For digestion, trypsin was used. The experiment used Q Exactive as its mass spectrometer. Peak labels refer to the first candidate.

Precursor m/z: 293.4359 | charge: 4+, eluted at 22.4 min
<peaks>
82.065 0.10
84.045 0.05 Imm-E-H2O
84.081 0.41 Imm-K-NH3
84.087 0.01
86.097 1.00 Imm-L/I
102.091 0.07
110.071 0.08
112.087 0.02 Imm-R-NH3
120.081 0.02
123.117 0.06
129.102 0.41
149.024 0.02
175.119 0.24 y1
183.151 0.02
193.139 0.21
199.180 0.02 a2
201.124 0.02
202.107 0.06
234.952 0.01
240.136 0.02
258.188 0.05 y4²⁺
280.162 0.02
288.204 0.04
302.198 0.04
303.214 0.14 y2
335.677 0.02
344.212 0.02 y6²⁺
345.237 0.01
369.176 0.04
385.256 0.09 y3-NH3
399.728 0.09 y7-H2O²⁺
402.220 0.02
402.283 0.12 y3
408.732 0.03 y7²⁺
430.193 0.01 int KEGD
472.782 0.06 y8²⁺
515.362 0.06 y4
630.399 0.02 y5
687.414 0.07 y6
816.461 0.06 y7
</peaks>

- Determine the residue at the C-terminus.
  Arginine [R].

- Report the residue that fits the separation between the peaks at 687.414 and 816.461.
  The spacing comes out at 129.047. That corresponds to glutamate (E), residue mass 129.043.

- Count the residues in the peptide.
  10 residues in total.

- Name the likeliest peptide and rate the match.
  LIKEGDIVKR
Probability: 99%